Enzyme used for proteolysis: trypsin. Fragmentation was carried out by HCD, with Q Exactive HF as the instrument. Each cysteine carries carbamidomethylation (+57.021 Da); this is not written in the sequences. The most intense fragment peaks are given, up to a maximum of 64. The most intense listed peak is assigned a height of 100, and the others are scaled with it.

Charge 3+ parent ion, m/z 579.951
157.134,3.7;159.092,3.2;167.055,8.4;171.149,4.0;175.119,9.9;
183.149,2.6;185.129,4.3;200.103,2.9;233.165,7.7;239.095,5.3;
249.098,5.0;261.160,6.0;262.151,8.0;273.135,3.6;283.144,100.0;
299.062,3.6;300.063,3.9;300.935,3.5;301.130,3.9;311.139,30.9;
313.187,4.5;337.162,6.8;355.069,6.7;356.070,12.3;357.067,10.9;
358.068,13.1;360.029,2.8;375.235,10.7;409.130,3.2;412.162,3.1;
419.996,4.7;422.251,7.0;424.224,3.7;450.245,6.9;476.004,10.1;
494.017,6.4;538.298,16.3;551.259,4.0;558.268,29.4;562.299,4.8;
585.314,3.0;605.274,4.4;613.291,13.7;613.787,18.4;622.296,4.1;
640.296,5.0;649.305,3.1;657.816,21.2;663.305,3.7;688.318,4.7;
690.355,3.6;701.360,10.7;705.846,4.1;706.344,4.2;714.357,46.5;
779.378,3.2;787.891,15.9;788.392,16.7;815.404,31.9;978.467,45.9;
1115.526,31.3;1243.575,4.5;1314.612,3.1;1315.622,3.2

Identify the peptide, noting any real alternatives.
1) YFLAQHYNYYLSR | very strong, 99%

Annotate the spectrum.
283.144: a2, 714.357: y11²⁺, 978.467: y7, 815.404: y6, 1115.526: y8, 311.139: b2, 558.268: y8²⁺, 657.816: y10²⁺, 613.787: y9-NH3²⁺, 788.392: y12²⁺+i, 538.298: y4, 787.891: y12²⁺, 613.291: y9-H2O²⁺, 375.235: y3, 701.360: y5, 175.119: y1, 262.151: y2, 233.165: int. FL-CO, 450.245: int. LAQH, 337.162: int. AQH, 261.160: int. FL, 1243.575: y9, 313.187: int. LAQ, 185.129: int. LA, 706.344: y11-NH3²⁺+i, 622.296: y9²⁺, 705.846: y11-NH3²⁺, 301.130: int. HY, 424.224: b3, 157.134: int. LA-CO, 273.135: int. HY-CO, 779.378: y12-NH3²⁺, 1315.622: y10+i, 649.305: y10-NH3²⁺, 1314.612: y10, 200.103: int. AQ

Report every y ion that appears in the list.
y1, y2, y3, y4, y5, y6, y7, y8, y9, y10, y11 and y12.

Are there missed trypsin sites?
No missed cleavages.

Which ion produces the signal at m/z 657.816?
That's y10²⁺ at m/z 657.816, in other words the last 10 residues (AQHYNYYLSR), charge 2+.

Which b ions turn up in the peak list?
b2 and b3.